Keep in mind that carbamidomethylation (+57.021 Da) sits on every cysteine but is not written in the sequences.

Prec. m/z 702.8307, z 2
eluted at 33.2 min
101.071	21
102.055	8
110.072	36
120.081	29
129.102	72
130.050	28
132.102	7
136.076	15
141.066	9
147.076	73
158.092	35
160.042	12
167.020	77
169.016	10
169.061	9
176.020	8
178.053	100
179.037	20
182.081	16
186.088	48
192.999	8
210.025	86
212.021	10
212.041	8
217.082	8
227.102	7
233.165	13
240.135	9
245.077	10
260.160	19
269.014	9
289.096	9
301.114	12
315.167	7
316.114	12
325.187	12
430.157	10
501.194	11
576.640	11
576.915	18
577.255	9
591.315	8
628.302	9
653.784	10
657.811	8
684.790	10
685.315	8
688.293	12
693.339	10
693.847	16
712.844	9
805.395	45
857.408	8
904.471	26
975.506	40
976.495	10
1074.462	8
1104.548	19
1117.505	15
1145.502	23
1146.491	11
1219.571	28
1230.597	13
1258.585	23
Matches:
1. NADEAVTRGCALQ, probability 99%
PTMs: only the fixed ones
Elemental formula: C55H93N19O22S
Mass error: +0.4 ppm
Bonds covered: 9 of 12
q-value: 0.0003
Precursor neutral mass: 1403.647 Da
Termini: one end was not made by the enzyme
What each peak is: 147.076 y(1) +Q; 260.160 y(2) +L; 805.395 y(7); 904.471 y(8) +V; 975.506 y(9) +A; 1104.548 y(10) +E; 1219.571 y(11) +D; 186.088 b(2) +NA; 301.114 b(3) +D; 430.157 b(4) +E; 501.194 b(5) +A; 857.408 b(8) +VTR; 1074.462 b(10) +GC; 1145.502 b(11) +A; 1258.585 b(12) +L; 130.050 y(1)-17; 169.061 b(2)-17; 158.092 a(2); 1117.505 a(11); 1230.597 a(12); 289.096 internal GCA; 316.114 internal ADE; 101.071 Imm-Q; 102.055 Imm-E

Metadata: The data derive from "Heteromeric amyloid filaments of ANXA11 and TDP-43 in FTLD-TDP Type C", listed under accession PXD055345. Organism of origin: Homo sapiens. The sample: material: prefrontal cortex, sarkosyl-insoluble filament extract; clinical group: FTLD-TDP type C; extract: sarkosyl-insoluble, chymotrypsin digest; fraction: 1. Proteins were proteolysed with chymotrypsin. Recorded with HCD fragmentation (instrument: Q Exactive Plus).